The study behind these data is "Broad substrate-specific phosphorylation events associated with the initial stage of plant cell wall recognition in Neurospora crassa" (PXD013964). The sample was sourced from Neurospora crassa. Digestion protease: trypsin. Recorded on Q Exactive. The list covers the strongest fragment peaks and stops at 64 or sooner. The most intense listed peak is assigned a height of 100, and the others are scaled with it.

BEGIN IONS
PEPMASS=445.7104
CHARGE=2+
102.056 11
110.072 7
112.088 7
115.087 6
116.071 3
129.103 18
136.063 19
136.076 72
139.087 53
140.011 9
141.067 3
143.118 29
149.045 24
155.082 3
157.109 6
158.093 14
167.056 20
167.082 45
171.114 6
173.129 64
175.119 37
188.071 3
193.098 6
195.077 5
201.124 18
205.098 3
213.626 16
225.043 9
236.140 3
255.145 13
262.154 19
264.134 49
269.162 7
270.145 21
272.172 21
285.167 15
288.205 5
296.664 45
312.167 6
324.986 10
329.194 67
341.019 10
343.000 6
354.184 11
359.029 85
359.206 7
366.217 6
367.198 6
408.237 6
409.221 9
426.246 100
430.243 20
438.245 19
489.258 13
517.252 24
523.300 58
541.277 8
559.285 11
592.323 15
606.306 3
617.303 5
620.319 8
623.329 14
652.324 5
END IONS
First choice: SLS(+79.97)PPPGR
Confidence: 0.99
Modified residues: phosphorylation on S3
Molecular formula: C35H60N11O14P
Calculated mass: 889.4059 Da
Cleavages seen: 5 of 7
Taxon: Neurospora crassa
Explained peaks: y1 175.119; y3 329.194; y4 426.246; y4++ 213.626; y5 523.300; y5++ 262.154; b2 201.124; y1-H2O 157.109; y1-NH3 158.093; y3-NH3 312.167; y4-H2O 408.237; y4-NH3 409.221; y6-H3PO4 592.323; y6-H3PO4++ 296.664; b3-H3PO4 270.145; b4-H3PO4 367.198; a2 173.129; imm(R-NH3) 112.088